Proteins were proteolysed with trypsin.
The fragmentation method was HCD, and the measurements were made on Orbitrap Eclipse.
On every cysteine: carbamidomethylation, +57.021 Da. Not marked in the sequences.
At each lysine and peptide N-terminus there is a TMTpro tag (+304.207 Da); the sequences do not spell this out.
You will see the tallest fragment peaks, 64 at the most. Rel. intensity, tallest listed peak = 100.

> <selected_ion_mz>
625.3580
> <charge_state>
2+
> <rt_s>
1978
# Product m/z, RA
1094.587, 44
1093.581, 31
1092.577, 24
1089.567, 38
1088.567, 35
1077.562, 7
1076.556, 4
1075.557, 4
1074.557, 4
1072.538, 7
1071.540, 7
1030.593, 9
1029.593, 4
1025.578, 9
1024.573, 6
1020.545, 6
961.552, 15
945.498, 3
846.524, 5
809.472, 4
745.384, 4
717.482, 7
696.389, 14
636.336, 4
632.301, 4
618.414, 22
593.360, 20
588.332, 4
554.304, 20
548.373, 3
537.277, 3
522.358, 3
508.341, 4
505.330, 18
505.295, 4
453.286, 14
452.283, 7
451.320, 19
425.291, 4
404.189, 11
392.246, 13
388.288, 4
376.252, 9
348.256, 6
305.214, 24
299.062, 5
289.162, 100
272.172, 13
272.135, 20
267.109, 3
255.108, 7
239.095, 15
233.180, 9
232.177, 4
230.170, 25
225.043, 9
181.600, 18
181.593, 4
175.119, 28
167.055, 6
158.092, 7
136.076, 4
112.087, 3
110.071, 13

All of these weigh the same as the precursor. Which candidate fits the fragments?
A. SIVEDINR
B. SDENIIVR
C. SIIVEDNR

Best fit: C
Tally of matched b and y ions: 6 for A, 2 for B and 11 for C.

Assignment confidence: 0.99
Fragment ions: [(175.119, "y1"), (289.162, "y2"), (404.189, "y3"), (632.301, "y5"), (745.384, "y6"), (392.246, "b1"), (505.330, "b2"), (618.414, "b3"), (717.482, "b4"), (846.524, "b5"), (961.552, "b6"), (158.092, "y1-NH3"), (272.135, "y2-NH3"), (112.087, "R-NH3 immonium"), (305.214, "whole tag")]